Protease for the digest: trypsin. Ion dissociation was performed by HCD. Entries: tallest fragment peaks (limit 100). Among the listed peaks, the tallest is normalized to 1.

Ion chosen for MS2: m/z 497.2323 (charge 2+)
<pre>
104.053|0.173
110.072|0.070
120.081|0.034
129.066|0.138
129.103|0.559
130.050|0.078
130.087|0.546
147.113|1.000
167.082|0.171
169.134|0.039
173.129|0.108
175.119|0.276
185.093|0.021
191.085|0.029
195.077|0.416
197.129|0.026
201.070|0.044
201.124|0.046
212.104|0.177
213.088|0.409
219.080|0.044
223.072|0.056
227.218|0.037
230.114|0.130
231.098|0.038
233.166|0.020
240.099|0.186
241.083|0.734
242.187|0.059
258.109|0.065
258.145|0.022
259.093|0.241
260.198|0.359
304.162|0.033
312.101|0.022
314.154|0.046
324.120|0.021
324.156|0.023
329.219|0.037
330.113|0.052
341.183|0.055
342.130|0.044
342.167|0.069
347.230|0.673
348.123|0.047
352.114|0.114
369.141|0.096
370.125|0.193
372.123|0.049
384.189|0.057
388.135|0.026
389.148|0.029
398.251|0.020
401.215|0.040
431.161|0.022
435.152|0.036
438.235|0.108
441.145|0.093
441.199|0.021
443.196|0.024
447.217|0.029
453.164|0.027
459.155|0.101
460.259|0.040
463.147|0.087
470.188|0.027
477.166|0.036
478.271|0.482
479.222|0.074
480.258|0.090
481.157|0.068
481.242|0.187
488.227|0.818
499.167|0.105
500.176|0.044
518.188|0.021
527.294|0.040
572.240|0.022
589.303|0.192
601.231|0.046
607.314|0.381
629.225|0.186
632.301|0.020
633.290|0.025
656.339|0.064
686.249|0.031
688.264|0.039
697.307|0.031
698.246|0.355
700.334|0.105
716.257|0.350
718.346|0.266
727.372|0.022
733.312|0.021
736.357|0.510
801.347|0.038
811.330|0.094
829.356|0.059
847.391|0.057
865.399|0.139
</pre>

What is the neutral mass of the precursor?
992.450 Da, where the mass equals 2 times (m/z − 1.00728).

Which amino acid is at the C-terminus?
Residue: lysine (K).

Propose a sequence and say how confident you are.
QEEEMSLK
Confidence: 0.99

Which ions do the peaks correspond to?
- 147.113: y1
- 260.198: y2
- 347.230: y3
- 478.271: y4
- 607.314: y5
- 304.162: y5²⁺
- 736.357: y6
- 865.399: y7
- 258.109: b2
- 129.103: y1-H2O
- 130.087: y1-NH3
- 242.187: y2-H2O
- 329.219: y3-H2O
- 460.259: y4-H2O
- 589.303: y5-H2O
- 718.346: y6-H2O
- 847.391: y7-H2O
- 240.099: b2-H2O
- 241.083: b2-NH3
- 369.141: b3-H2O
- 370.125: b3-NH3
- 499.167: b4-NH3
- 629.225: b5-H2O
- 716.257: b6-H2O
- 230.114: a2
- 488.227: p-H2O²⁺
- 173.129: internal SL-CO
- 191.085: internal MS-CO
- 201.070: internal MS-H2O
- 201.124: internal SL
- 219.080: internal MS
- 231.098: internal EE-CO
- 259.093: internal EE
- 330.113: internal EMS-H2O
- 348.123: internal EMS
- 388.135: internal EEE
- 477.166: internal EEMS
- 104.053: immonium M

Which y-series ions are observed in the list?
y1, y2, y3, y4, y5, y6 and y7.